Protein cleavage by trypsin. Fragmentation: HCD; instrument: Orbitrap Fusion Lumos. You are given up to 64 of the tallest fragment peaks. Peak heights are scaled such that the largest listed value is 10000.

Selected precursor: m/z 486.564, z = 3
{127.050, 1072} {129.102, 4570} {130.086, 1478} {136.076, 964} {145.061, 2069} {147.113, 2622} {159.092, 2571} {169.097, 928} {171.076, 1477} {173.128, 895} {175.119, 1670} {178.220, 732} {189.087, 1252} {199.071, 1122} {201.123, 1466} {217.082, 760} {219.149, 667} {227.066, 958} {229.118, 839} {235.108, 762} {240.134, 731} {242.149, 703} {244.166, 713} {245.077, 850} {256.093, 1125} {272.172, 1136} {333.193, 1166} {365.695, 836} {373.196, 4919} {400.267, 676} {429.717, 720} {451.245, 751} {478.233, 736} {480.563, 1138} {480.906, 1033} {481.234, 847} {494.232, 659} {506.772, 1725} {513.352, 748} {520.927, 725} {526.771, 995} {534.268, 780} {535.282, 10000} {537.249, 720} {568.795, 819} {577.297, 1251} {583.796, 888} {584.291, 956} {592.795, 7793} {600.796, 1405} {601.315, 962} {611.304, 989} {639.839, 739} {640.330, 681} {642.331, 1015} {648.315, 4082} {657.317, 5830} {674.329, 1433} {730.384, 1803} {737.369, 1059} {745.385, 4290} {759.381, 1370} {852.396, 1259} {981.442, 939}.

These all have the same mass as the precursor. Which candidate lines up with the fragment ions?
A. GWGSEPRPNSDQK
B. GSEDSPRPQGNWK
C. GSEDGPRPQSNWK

C

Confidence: very strong
Labelled peaks: y1 +K 147.113; y2 +W 333.193; y4 +SN 534.268; y6 +PQ 759.381; y8++ +PR 506.772; y9++ +G 535.282; y10++ +D 592.795; y11++ +E 657.317; b2 +GS 145.061; y1-H2O 129.102; y1-NH3 130.086; y9-NH3++ 526.771; y11-H2O++ 648.315; b2-H2O 127.050; b3-H2O 256.093; prec-H2O+++ 480.563; SE-CO internal 189.087; SE-H2O internal 199.071; SE internal 217.082; ED-H2O internal 227.066; ED internal 245.077; immonium W 159.092